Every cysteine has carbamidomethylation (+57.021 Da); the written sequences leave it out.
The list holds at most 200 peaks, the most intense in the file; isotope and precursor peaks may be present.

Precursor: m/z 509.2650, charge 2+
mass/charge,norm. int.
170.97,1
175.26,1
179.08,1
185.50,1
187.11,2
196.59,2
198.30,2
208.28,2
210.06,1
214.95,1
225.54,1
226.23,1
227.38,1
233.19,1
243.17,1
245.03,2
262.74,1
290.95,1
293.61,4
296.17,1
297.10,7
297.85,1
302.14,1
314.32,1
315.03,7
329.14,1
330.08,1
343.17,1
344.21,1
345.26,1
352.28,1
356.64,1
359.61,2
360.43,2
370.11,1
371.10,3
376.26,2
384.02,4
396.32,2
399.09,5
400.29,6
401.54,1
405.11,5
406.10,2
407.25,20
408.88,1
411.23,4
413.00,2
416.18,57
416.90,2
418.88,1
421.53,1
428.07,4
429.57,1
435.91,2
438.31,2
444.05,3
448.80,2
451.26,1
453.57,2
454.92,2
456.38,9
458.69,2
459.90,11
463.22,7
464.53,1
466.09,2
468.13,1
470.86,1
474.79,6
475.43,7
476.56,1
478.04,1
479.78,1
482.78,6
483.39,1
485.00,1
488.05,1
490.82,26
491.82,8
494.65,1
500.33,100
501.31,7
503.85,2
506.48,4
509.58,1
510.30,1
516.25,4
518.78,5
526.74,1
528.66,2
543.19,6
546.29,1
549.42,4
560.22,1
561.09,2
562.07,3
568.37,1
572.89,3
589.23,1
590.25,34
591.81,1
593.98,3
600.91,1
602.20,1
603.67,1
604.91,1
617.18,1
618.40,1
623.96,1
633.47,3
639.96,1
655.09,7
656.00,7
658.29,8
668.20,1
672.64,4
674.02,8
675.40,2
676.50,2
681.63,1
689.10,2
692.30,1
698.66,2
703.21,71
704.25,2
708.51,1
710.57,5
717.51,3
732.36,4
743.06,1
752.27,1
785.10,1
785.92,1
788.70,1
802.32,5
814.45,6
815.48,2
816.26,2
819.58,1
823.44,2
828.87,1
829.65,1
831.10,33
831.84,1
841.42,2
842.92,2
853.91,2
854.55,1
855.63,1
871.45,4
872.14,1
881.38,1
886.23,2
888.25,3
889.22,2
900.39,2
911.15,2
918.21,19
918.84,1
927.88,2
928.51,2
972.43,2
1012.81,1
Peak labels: 187.11 = b2 | 297.10 = b3-H2O | 315.03 = b3 | 407.25 = y7-H2O++ | 411.23 = b4-NH3 | 416.18 = y7++ | 428.07 = b4 | 459.90 = y8++ | 500.33 = precursor-H2O++ | 543.19 = b5 | 590.25 = y5 | 658.29 = b6 | 703.21 = y6 | 704.25 = y6 iso1 | 831.10 = y7 | 871.45 = b8 | 900.39 = y8-H2O | 918.21 = y8
Ranking:
1. VSQIDDNVK (confidence 99%)
Error: +1.6 ppm | Explained intensity: 55% | Bond coverage: 7 of 8 | From protein: L-glyceraldehyde 3-phosphate reductase (C8U37_1211, A0A2T5ICM1) | Position in protein: 300-308 | Measured neutral mass: 1016.515 Da

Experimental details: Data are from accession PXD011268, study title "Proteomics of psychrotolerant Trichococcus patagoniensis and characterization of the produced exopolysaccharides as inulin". Sample origin: Trichococcus patagoniensis. Recorded for this sample: strain: DSM 18806T; material: cells; treatment: growth at 30 °C; extract: French press lysate, in-gel tryptic digest; fraction: gel slice c. The sample was digested using trypsin. Mass spectrometer: LTQ Orbitrap. Fragmentation method: CID. Fragment m/z values are accurate only to about 0.5.